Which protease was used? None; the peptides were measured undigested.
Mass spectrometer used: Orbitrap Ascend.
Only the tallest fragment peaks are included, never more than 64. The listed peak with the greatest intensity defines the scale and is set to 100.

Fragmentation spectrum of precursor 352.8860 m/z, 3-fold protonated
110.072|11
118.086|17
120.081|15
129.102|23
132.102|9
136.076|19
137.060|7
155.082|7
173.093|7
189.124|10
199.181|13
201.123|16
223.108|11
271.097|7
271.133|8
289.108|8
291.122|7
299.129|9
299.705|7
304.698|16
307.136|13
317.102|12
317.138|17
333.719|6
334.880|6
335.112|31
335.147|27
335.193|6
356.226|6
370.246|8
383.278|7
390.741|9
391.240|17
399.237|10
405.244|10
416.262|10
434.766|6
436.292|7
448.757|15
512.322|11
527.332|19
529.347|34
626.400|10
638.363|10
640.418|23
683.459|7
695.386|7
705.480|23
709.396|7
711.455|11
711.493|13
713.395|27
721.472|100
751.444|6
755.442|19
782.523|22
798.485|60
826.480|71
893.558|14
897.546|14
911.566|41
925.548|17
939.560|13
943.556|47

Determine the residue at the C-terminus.
Valine (V).

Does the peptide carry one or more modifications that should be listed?
Nope.

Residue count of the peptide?
It contains 9 residues.

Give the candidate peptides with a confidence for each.
ILREKVEAV (confidence 99%)

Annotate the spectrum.
118.09: y1 +V; 189.12: y2 +A; 943.56: y8; 383.28: b3 +ILR; 512.32: b4 +E; 640.42: b5 +K; 370.25: b6++ +V; 434.77: b7++ +E; 939.56: b8 +A; 925.55: y8-H2O; 721.47: b6-H2O; 199.18: a2; 911.57: a8; 399.24: internal-LRE; 527.33: internal-LREK

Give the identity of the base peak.
m/z 721.472 corresponds to b6-H2O, i.e. the first 6 residues (ILREKV), charge 1+ after loss of water.